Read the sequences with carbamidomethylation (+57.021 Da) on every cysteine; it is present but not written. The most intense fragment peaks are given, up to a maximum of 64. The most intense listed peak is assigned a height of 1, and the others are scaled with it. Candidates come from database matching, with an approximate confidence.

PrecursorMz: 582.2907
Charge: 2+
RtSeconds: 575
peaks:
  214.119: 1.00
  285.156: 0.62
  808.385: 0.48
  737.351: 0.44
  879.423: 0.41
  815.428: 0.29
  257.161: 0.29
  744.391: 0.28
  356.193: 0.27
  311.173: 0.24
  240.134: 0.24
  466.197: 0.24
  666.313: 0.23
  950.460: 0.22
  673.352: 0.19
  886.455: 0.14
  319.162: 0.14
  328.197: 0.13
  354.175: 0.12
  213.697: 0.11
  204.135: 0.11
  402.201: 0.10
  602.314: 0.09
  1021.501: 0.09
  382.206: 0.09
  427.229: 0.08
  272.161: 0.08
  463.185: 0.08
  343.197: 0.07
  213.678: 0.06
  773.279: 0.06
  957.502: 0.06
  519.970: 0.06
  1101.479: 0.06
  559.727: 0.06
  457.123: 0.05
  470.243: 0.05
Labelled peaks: 204.135 is y_2 | 214.119 is b_3 | 257.161 is a_4 | 272.161 is int AK(+72.02) | 285.156 is b_4 | 319.162 is y_3 | 328.197 is a_5 | 343.197 is int AAK(+72.02) | 356.193 is b_5 | 402.201 is y_4-CH4SO | 427.229 is b_6 | 463.185 is int K(+72.02)M(+15.99)D | 466.197 is y_4 | 602.314 is y_5-CH4SO | 666.313 is y_5 | 673.352 is y_6-CH4SO | 737.351 is y_6 | 744.391 is y_7-CH4SO | 808.385 is y_7 | 815.428 is y_8-CH4SO | 879.423 is y_8 | 950.460 is y_9 | 957.502 is y_10-CH4SO | 1021.501 is y_10
Leading candidate: AAAAAAAK(+72.02)M(+15.99)DGK (confidence 0.90)
Modified residues: lactylation on K8 and oxidation on M9; Molecular formula: C47H82N14O18S; Theoretical neutral mass: 1162.5652 Da; Error: +1.4 ppm; Share of listed intensity explained: 82%; Bonds covered: 9 of 11; Species: Homo sapiens; Precursor neutral mass: 1162.567 Da

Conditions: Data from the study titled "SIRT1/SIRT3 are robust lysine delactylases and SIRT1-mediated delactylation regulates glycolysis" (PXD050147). The specimen is from Homo sapiens. Protein digestion was performed with trypsin. Fragment spectra were generated by HCD and measured on Q Exactive HF.